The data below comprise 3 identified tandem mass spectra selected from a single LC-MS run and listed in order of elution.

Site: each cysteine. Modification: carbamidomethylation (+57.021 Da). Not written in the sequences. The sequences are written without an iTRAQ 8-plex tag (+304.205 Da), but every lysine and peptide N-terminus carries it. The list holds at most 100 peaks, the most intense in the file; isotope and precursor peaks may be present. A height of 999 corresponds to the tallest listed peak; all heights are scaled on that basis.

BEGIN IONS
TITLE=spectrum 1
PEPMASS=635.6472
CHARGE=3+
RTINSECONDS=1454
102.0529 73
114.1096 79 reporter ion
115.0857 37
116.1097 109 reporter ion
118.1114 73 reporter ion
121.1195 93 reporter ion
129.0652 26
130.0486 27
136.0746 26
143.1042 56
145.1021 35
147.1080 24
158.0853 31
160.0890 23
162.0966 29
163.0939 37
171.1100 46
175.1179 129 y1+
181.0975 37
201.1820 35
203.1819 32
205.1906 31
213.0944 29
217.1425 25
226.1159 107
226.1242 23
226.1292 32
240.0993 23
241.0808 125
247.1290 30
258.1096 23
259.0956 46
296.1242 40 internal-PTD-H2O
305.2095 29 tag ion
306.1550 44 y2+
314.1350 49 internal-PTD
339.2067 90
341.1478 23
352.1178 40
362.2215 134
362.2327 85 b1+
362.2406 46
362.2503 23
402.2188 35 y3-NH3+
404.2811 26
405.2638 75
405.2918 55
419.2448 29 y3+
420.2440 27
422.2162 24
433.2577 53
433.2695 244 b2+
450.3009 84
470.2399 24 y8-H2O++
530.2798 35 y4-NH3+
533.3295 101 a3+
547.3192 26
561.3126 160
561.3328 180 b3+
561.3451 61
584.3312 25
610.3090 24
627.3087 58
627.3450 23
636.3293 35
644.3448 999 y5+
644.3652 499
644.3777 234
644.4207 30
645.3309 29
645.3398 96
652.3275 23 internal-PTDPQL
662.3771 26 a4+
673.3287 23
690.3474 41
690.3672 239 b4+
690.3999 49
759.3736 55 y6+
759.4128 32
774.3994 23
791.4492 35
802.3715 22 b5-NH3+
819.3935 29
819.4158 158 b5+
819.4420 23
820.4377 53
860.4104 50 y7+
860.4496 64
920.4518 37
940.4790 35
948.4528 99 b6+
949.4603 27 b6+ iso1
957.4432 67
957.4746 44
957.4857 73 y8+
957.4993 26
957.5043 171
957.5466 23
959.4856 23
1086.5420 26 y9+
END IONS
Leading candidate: GAQEEEPTDPQLMR
Confidence: very high, 99%
Order not shown by the fragments: P10-Q11

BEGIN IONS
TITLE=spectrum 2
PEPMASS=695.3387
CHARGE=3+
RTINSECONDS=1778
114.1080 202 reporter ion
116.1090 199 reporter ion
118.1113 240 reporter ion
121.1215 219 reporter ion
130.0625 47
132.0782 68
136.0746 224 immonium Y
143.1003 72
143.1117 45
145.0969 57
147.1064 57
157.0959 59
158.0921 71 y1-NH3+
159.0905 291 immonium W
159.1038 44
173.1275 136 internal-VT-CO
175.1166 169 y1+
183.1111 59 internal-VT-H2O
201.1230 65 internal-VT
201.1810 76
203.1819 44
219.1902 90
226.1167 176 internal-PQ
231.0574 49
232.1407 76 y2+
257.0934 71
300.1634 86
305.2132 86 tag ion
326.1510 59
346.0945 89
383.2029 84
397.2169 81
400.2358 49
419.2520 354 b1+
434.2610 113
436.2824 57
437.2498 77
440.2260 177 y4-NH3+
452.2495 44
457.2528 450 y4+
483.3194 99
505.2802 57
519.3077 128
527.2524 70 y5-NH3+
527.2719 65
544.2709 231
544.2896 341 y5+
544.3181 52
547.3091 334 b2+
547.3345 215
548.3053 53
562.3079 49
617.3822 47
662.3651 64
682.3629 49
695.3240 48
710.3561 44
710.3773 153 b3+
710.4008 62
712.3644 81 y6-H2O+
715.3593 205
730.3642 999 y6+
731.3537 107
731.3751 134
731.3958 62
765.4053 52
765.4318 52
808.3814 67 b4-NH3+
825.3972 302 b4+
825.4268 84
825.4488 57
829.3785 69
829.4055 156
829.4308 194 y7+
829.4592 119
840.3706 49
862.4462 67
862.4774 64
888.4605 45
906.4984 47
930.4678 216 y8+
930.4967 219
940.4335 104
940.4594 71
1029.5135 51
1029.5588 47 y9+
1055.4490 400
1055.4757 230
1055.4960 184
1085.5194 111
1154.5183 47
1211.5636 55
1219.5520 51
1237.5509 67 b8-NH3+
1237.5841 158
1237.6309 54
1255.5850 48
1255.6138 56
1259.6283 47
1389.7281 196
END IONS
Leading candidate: NQYDNDVTVWSPQGR via the M+1 peak
Confidence: high, 90%
Order not shown by the fragments: N5-D6, P12-Q13

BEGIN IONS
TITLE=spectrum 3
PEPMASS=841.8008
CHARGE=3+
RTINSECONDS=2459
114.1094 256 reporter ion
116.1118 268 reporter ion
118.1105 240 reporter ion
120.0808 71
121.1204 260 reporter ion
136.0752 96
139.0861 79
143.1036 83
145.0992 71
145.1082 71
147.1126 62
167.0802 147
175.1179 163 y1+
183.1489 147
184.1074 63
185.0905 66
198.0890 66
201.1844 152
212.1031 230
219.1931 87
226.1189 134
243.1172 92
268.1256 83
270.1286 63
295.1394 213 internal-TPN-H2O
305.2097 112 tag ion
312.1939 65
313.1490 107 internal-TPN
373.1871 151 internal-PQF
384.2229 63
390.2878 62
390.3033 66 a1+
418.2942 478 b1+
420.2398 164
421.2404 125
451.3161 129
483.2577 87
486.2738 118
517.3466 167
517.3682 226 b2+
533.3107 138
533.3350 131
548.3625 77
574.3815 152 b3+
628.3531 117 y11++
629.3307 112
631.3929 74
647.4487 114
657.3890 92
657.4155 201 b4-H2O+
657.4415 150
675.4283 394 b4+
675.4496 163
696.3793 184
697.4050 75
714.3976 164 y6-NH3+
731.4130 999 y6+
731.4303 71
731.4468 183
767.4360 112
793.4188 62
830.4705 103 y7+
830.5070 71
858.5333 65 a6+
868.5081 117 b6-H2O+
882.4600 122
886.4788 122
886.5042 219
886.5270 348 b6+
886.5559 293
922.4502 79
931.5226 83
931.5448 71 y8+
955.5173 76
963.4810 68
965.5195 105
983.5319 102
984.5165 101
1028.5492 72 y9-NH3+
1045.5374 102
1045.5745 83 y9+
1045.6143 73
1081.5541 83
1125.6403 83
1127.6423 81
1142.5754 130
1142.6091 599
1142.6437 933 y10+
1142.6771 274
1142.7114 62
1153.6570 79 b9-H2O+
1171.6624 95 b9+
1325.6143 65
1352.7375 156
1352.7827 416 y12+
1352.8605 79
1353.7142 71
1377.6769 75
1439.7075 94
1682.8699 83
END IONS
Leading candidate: LVGTPNPSTPLPNTVPQFIAR
Confidence: very high, 99%
Order not shown by the fragments: P5-N6, P7-T9, P16-A20

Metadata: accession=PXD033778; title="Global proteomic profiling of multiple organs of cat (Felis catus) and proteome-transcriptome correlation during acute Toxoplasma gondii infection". The biological material was derived from Felis catus. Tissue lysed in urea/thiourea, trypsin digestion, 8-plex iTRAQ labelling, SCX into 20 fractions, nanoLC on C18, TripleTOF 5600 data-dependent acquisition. Conditions of this sample: time: 7 days post-infection. The protein sample was treated with trypsin for digestion. MS used: TripleTOF 5600.